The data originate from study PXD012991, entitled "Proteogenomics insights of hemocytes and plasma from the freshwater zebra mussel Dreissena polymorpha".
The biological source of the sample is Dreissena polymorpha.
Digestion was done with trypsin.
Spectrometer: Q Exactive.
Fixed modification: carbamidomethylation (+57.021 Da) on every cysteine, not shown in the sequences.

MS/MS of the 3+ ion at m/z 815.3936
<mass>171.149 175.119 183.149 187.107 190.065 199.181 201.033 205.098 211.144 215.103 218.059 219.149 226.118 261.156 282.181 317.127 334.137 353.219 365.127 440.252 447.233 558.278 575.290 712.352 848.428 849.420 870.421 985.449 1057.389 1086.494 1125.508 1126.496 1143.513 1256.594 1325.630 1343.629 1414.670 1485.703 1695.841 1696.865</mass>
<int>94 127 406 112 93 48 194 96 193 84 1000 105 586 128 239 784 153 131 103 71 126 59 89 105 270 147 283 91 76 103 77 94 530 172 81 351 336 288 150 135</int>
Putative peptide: GCVVFGEPIAASLGTDGTHQWNK [99%]
Formula: C107H162N30O34S | Calculated monoisotopic mass: 2443.1590 Da | Matched intensity: 78% | Bonds covered: 15 of 22 | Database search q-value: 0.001 | Source protein: dihydropyrimidinase (DPMN_006551, A0A9D4MVN4) | Order not fixed by the main ion series: G1-C2, V4-E7, P8-I9, G17-T18, N22-K23
Matched peaks: 183.149 is internal-PI-CO; 190.065 is a2; 205.098 is internal-FG; 211.144 is internal-PI; 218.059 is b2; 261.156 is y2; 282.181 is internal-PIA; 317.127 is b3; 334.137 is internal-FGE; 353.219 is internal-PIAA; 440.252 is internal-PIAAS; 447.233 is y3; 575.290 is y4; 712.352 is y5; 848.428 is y16²⁺; 870.421 is y7; 985.449 is y8; 1086.494 is y9; 1125.508 is y10-H2O; 1126.496 is y10-NH3; 1143.513 is y10; 1256.594 is y11; 1325.630 is y12-H2O; 1343.629 is y12; 1414.670 is y13; 1485.703 is y14; 1695.841 is y16